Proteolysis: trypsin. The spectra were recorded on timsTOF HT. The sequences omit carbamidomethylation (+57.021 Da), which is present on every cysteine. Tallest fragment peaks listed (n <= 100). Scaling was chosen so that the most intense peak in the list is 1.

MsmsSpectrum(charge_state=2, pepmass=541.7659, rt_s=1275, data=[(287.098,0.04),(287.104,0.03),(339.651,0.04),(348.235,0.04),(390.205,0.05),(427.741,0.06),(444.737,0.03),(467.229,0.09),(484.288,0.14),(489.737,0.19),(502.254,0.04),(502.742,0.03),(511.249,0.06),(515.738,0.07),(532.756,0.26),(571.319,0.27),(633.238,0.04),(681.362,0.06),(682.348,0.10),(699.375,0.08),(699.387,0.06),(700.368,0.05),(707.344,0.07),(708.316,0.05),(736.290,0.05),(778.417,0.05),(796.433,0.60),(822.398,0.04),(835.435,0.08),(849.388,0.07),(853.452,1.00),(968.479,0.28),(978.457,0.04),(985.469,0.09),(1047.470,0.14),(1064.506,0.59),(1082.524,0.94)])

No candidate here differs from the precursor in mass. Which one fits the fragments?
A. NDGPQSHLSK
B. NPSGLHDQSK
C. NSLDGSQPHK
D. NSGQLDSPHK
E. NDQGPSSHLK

A. Matched ions (b and y): 8 for A, 2 for B, 1 for C, 1 for D and 4 for E.

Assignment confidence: 99%
Assignments:
y4: 484.288
y5: 571.319
y6: 699.375
y7: 796.433
y8: 853.452
y9: 968.479
b3: 287.098
b8: 849.388
y6-H2O: 681.362
y6-NH3: 682.348
y7-H2O: 778.417
y7-NH3++: 390.205
y8-H2O: 835.435
p-H2O++: 532.756
p: 1082.524